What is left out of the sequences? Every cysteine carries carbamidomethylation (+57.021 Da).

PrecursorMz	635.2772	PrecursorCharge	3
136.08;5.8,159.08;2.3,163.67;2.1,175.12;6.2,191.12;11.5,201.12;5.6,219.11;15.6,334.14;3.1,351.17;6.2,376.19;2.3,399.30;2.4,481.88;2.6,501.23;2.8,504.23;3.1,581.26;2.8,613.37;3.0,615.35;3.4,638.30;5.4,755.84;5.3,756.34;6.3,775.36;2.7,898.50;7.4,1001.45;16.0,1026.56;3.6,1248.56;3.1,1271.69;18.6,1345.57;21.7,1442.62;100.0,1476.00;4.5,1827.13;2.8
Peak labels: y12 1442.62, y11 1345.57, y8 1001.45, b2 219.11, a2 191.12, y1 175.12, Y immonium 136.08, y5 638.30, b3 334.14, y8++ 501.23, y9++ 581.26, y6 775.36
Top candidate: FADQPPSCPEHWGGYR (99%)
Modifications: only the fixed ones; Elemental formula: C85H114N24O25S; Theoretical neutral mass: 1902.8108 Da; Precursor mass error: -0.5 ppm; Bond coverage: 9 of 15; Protein match: Pyridoxine/pyridoxamine 5'-phosphate oxidase (pdxH, Q9I4S5); Organism: Pseudomonas aeruginosa; Residues whose order the peaks leave open: F1-A2, P6-S7, P9-E10, W12-Y15

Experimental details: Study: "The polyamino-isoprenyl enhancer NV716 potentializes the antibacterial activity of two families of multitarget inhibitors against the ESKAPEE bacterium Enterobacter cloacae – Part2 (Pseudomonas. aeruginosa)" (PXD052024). In terms of species, the sample is from Pseudomonas aeruginosa BWHPSA046. Sample conditions: strain: PAO1; material: total cell lysate; extract: streptavidin enrichment of desthiobiotin-clicked proteins. Protein digestion was performed with trypsin. Analysis was carried out on Q Exactive Plus. Processing: isotope clusters collapsed and converted to charge 1; other peaks left as measured.